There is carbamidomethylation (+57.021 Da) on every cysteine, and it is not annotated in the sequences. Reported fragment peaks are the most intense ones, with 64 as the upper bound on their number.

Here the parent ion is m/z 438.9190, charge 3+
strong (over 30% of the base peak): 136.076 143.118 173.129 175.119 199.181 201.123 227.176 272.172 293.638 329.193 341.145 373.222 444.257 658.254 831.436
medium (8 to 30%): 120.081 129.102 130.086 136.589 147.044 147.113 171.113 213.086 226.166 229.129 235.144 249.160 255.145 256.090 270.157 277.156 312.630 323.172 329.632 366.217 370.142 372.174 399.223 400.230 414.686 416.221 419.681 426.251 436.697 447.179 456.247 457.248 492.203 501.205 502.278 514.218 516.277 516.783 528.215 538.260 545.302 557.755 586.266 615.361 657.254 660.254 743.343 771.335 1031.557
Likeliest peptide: GLISLSELHAFK - 0.90
Mods: none
Error: +0.6 ppm
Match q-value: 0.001
Observed mass: 1313.735 Da
Specificity: one end was not made by the enzyme
Residues whose order the peaks leave open: G1-L2, S4-L5, S6-E7, H9-F11
Assigned peaks: 120.081 [imm F]; 129.102 [y1-18]; 130.086 [y1-17]; 143.118 [a2]; 147.113 [y1]; 171.113 [b2]; 277.156 [y2-17]; 416.221 [y7^2]; 502.278 [y4]; 516.277 [y9^2]; 516.783 [y9^2+i]; 615.361 [y5]; 831.436 [y7]; 1031.557 [y9]

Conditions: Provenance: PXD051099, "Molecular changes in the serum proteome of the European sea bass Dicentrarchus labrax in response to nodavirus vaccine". The analysed material came from Dicentrarchus labrax. Sample conditions: material: blood serum. The digestion used trypsin. Spectra from Orbitrap Exploris 480.